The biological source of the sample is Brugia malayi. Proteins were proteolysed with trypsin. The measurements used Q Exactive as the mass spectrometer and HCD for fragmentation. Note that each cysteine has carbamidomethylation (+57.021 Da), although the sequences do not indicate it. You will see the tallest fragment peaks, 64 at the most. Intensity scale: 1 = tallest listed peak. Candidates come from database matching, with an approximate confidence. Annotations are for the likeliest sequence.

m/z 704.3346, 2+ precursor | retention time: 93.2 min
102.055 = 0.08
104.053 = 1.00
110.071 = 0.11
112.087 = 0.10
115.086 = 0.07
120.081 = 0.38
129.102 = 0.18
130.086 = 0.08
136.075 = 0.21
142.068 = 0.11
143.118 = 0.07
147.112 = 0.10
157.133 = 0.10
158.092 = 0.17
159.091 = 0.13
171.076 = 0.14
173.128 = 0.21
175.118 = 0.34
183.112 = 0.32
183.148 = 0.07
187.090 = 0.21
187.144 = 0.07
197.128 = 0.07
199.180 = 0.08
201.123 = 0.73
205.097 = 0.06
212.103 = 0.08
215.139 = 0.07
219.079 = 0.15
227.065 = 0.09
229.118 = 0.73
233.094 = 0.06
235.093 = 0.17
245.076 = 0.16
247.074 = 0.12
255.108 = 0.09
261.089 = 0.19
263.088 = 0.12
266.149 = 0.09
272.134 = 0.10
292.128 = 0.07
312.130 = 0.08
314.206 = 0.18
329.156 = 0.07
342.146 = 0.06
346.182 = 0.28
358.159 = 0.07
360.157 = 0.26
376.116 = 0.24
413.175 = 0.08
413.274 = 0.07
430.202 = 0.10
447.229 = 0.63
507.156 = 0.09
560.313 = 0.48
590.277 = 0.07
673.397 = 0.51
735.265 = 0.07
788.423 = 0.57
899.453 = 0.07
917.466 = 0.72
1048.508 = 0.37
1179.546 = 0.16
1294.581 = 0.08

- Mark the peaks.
  imm. M 104.053
a2 201.123
b2 229.118
y8 917.466
y4 447.229
y7 788.423
y6 673.397
y5 560.313
y9 1048.508
y1 175.118
y3 346.182
b3 360.157
internal-MED 376.116
internal-ME 261.089
y1-NH3 158.092
internal-MM-CO 235.093
y10 1179.546
internal-ED 245.076
internal-DM-CO 219.079
internal-DM 247.074
internal-MM 263.088
imm. R-NH3 112.087
y4-NH3 430.202
y2-NH3 272.134
internal-DMME 507.156
internal-ED-H2O 227.065
imm. E 102.055
y11 1294.581
y3-NH3 329.156
y10++ 590.277
internal-LT-CO 187.144
b6 735.265
internal-LT 215.139
y8-H2O 899.453
internal-EDL 358.159
internal-LT-H2O 197.128
internal-ME-CO 233.094
b3-H2O 342.146

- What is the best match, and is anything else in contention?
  {"LDMMEDLLTGNR": "firm"}

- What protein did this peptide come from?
  Complex I-49kD (Bm1_25145, A0A0K0JGT8), residues 268 to 279; the same sequence is also encoded elsewhere (other genes: 1).

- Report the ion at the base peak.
  m/z 104.053 = imm. M; the immonium ion of methionine.

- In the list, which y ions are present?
  y1, y3, y4, y5, y6, y7, y8, y9, y10 and y11.

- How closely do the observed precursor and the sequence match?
  Compared with the calculated m/z (704.3340), the error amounts to +0.9 ppm.